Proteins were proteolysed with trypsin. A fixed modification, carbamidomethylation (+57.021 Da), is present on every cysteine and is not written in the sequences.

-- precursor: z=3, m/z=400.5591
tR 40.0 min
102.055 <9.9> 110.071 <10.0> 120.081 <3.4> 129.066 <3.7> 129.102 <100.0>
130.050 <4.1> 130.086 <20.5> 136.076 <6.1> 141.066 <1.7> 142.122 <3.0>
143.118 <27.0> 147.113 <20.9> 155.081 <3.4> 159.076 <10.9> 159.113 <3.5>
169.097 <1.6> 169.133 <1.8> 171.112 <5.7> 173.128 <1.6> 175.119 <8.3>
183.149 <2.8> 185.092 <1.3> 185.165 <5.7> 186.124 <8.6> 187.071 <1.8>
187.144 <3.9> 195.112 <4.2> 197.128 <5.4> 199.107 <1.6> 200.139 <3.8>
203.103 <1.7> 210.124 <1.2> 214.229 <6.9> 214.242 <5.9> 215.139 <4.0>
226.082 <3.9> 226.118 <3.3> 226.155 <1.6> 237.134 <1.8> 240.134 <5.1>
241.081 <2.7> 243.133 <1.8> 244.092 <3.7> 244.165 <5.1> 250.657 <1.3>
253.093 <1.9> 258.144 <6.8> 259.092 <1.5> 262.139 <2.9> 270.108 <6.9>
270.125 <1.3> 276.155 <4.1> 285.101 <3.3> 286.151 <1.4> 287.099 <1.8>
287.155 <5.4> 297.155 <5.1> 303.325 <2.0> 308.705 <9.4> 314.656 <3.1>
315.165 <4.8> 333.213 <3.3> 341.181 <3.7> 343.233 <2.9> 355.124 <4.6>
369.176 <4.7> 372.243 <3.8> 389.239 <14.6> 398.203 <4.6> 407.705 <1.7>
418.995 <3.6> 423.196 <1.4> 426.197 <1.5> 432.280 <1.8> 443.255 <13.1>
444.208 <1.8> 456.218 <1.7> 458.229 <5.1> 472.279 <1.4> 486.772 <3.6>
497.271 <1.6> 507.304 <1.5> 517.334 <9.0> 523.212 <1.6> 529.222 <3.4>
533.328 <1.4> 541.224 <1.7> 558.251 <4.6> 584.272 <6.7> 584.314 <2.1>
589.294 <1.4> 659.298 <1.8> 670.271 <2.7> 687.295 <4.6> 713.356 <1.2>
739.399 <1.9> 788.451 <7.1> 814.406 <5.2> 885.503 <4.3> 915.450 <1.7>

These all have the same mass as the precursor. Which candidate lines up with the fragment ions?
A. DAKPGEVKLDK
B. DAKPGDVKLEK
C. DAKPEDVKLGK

B. Tally of matched b and y ions: 8 for A, 12 for B and 8 for C.

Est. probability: 0.99
Peak identities: {"102.055": "Imm-E", "129.102": "y1-H2O", "130.086": "y1-NH3", "147.113": "y1", "159.076": "a2", "187.071": "b2", "226.118": "b5-H2O++", "250.657": "y4-NH3++", "258.144": "y2-H2O", "270.108": "int PGD", "276.155": "y2", "297.155": "b3-H2O", "308.705": "y5++", "315.165": "b3", "369.176": "int PGDV", "389.239": "y3", "398.203": "int KPGD", "443.255": "y8++", "497.271": "int PGDVK", "507.304": "y9++", "517.334": "y4", "584.272": "b6", "788.451": "y7", "885.503": "y8"}